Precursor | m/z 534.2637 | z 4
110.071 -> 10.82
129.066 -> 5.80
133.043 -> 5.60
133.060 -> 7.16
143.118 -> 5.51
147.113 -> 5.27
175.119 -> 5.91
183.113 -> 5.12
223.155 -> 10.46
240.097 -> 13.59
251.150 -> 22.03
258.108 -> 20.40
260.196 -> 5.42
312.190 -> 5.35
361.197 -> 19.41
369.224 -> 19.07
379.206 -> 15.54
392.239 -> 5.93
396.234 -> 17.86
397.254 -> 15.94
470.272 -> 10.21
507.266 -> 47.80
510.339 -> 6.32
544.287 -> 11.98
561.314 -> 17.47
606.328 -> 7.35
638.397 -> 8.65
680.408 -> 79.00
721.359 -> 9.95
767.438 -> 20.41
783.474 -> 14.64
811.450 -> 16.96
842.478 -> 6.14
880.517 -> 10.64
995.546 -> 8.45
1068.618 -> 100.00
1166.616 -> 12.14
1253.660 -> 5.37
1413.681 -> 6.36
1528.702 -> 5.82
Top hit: HIQQVDC(cam)SGNDLEQLHIK, 99%
PTMs: carbamidomethylation on C7 | Elemental formula: C89H144N28O31S | Monoisotopic mass: 2133.0273 Da | Matched intensity: 41% | Cleavages seen: 15 of 17 | Measured neutral mass: 2133.026 Da | Residues whose order the peaks leave open: H1-I2, G9-N10
Fragment matches:
110.071 -> 10.82 immonium H
129.066 -> 5.80 ?
133.043 -> 5.60 immonium C(cam)
133.060 -> 7.16 ?
143.118 -> 5.51 ?
147.113 -> 5.27 y1
175.119 -> 5.91 ?
183.113 -> 5.12 ?
223.155 -> 10.46 a2
240.097 -> 13.59 ?
251.150 -> 22.03 b2
258.108 -> 20.40 ?
260.196 -> 5.42 y2
312.190 -> 5.35 ?
361.197 -> 19.41 b3-H2O
369.224 -> 19.07 ?
379.206 -> 15.54 b3
392.239 -> 5.93 ?
396.234 -> 17.86 ?
397.254 -> 15.94 y3
470.272 -> 10.21 ?
507.266 -> 47.80 b4
510.339 -> 6.32 y4
544.287 -> 11.98 ?
561.314 -> 17.47 ?
606.328 -> 7.35 b5
638.397 -> 8.65 y5
680.408 -> 79.00 ?
721.359 -> 9.95 b6
767.438 -> 20.41 y6
783.474 -> 14.64 ?
811.450 -> 16.96 ?
842.478 -> 6.14 ?
880.517 -> 10.64 y7
995.546 -> 8.45 y8
1068.618 -> 100.00 ?
1166.616 -> 12.14 y10
1253.660 -> 5.37 y11
1413.681 -> 6.36 y12
1528.702 -> 5.82 y13
Apparently also in the isolation window: EQMPLTPPR, charge 2, m/z 534.78; its peaks: 175.12: y1; 258.11: b2; 369.22: y3; 470.27: y4; 680.41: y6; 811.45: y7

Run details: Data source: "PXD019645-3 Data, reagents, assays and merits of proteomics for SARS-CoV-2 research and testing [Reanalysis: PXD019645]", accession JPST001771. Sample conditions: material: cells. The digesting enzyme was trypsin. Instrument of acquisition: Orbitrap Fusion Lumos.